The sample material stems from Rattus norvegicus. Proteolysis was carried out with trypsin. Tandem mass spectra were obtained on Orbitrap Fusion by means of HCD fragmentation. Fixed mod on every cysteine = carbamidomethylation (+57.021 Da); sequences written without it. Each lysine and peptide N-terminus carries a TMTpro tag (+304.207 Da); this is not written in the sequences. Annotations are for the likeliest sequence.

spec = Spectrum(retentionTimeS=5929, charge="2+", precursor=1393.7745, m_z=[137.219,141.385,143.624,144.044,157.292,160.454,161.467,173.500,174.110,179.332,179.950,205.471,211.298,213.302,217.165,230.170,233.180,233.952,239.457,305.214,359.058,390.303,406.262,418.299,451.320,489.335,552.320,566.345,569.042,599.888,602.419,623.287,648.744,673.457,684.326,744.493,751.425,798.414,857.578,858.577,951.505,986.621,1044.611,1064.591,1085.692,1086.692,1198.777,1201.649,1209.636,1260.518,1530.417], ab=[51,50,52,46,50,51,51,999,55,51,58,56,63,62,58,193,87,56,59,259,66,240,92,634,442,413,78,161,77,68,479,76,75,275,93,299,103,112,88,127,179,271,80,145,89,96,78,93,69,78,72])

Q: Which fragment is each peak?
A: b1+ (418.299); b3+ (602.419); y1+ (451.320); b2+ (489.335); b5+ (744.493); b4+ (673.457); b7+ (986.621); whole tag (305.214); a1+ (390.303); y6+ (951.505); y2+ (566.345); y7+ (1064.591); y4+ (751.425); b8+ iso1 (1086.692); y8+ (1201.649); b8+ (1085.692); b6+ (857.578); b9+ (1198.777)

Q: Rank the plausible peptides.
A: IAIAALEVLEEEHLAENADK
Certainty: 99%

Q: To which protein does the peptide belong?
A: Ornithine aminotransferase, mitochondrial (Oat, P04182), residues 332 to 351.